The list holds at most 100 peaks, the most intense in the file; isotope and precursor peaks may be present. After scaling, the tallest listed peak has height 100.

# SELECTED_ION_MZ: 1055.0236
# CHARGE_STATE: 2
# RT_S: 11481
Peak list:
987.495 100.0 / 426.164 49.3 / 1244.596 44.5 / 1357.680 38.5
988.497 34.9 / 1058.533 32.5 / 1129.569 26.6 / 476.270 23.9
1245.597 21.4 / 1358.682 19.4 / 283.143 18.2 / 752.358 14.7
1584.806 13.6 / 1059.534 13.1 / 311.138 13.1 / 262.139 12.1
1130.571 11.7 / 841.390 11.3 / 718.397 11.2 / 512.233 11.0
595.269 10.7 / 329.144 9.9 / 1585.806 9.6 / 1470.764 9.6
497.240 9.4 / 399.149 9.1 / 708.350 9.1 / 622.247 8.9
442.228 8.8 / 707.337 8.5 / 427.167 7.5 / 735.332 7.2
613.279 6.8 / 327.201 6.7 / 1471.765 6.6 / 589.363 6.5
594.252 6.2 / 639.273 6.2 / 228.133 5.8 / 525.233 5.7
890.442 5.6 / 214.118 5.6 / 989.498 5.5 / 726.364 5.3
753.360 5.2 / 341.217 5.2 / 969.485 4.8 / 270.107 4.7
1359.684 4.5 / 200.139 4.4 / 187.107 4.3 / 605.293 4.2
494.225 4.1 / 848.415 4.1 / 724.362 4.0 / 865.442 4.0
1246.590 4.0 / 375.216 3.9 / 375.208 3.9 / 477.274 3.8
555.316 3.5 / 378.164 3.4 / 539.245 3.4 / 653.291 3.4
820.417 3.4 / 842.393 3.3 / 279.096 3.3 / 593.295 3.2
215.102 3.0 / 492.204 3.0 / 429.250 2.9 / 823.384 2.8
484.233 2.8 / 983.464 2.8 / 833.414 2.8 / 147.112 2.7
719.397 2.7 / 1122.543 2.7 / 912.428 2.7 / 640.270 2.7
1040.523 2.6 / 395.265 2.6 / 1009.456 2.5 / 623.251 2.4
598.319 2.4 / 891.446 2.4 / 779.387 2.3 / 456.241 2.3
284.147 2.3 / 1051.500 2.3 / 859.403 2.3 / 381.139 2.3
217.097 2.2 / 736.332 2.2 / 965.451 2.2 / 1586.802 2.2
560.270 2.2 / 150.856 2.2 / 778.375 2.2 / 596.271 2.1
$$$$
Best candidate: FYDVNLLDAAPGDEITIDK
Probability: 99%
Next best: nothing close
Modifications: none; Monoisotopic mass: 2108.0314 Da; Precursor mass error: +0.6 ppm; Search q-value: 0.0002; Stretches of unproven order: F1-Y2, E14-I15, T16-I17
Interpreted peaks: 147.112 -> y1; 187.107 -> internal DV-CO; 200.139 -> internal NL-CO; 214.118 -> internal VN; 215.102 -> internal DV; 228.133 -> internal NL; 262.139 -> y2; 270.107 -> internal PGD; 279.096 -> internal YD; 283.143 -> a2; 284.147 -> a2 isotope; 311.138 -> b2; 327.201 -> internal VNL; 329.144 -> internal DVN; 341.217 -> internal NLL; 378.164 -> internal YDV; 399.149 -> internal PGDE; 426.164 -> b3; 427.167 -> b3 isotope; 442.228 -> internal DVNL; 456.241 -> internal NLLD; 476.270 -> y4; 477.274 -> y4 isotope; 492.204 -> internal YDVN; 497.240 -> a4; 512.233 -> internal PGDEI; 525.233 -> b4; 613.279 -> internal PGDEIT; 622.247 -> b5-NH3; 623.251 -> b5-NH3 isotope; 639.273 -> b5; 718.397 -> y6; 719.397 -> y6 isotope; 724.362 -> a6; 735.332 -> b6-NH3; 736.332 -> b6-NH3 isotope; 752.358 -> b6; 753.360 -> b6 isotope; 833.414 -> y7; 848.415 -> b7-NH3; 865.442 -> b7; 890.442 -> y8; 891.446 -> y8 isotope; 969.485 -> y9-H2O; 987.495 -> y9; 988.497 -> y9 isotope; 989.498 -> y9 2nd isotope; 1040.523 -> y10-H2O; 1051.500 -> b9; 1058.533 -> y10; 1059.534 -> y10 isotope; 1122.543 -> b10; 1129.569 -> y11; 1130.571 -> y11 isotope; 1244.596 -> y12; 1245.597 -> y12 isotope; 1246.590 -> y12 2nd isotope; 1357.680 -> y13; 1358.682 -> y13 isotope; 1359.684 -> y13 2nd isotope; 1470.764 -> y14; 1471.765 -> y14 isotope; 1584.806 -> y15; 1585.806 -> y15 isotope; 1586.802 -> y15 2nd isotope

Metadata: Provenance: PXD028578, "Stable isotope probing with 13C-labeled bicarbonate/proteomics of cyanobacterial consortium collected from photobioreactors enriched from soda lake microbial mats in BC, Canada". Biological source: Phormidium sp. OSCR. Recorded for this sample: material: cell pellet; treatment: 13C-bicarbonate (2% 13C); setting: stirred photobioreactor, 16:8 h light:dark. Digestion of the proteins employed trypsin. The fragmentation method was HCD, and the measurements were made on Q Exactive.